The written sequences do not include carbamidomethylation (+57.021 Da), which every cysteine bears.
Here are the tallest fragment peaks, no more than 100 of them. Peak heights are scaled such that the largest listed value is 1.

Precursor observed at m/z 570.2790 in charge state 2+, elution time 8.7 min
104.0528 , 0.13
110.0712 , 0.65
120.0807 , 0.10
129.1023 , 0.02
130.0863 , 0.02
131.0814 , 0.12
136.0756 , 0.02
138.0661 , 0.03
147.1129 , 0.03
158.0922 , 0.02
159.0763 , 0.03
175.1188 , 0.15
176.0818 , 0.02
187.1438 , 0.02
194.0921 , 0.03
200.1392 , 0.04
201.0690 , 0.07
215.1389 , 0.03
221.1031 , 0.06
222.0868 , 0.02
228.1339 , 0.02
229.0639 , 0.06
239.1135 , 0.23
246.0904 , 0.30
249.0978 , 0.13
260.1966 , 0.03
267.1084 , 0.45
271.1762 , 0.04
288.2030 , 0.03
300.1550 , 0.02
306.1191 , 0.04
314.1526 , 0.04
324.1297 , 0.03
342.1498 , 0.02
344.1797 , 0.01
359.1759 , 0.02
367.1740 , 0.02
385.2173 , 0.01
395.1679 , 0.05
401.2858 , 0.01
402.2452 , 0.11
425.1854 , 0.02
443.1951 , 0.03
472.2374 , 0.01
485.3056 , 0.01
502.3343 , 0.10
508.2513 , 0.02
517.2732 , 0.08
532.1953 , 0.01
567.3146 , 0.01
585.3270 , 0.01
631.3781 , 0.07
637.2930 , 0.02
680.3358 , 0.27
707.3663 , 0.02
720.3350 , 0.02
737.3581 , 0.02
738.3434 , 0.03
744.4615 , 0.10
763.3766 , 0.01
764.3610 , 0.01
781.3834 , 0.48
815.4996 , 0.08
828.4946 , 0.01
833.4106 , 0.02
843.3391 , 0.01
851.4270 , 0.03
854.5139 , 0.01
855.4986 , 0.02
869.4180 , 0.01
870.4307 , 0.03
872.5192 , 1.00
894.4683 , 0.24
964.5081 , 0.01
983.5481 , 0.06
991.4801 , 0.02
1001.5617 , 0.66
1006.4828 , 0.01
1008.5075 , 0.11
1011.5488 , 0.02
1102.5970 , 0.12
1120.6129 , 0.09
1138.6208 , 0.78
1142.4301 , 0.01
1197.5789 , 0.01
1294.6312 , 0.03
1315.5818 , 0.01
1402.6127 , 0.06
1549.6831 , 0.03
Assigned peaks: 175.1188 [y(1) +R]; 288.2030 [y(2) +L]; 402.2452 [y(3) +N]; 517.2732 [y(4) +D]; 680.3358 [y(5) +Y]; 781.3834 [y(6) +T]; 894.4683 [y(7) +I]; 1008.5075 [y(8) +N]; 246.0904 [b(2) +MN]; 359.1759 [b(3) +I]; 158.0922 [y(1)-NH3]; 271.1762 [y(2)-NH3]; 385.2173 [y(3)-NH3]; 763.3766 [y(6)-H2O]; 764.3610 [y(6)-NH3]; 991.4801 [y(8)-NH3]; 229.0639 [b(2)-NH3]; 342.1498 [b(3)-NH3]; 443.1951 [b(4)-NH3]; 104.0528 [immonium M]; 136.0756 [immonium Y]
Putative peptide: MNITYDNLR (firm, 99%)
Mods: none
Elemental formula: C48H78N14O16S
Share of listed intensity explained: 26%
Bonds covered: 8 of 8

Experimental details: Protease for the digest: trypsin. MS used: Orbitrap Fusion Lumos.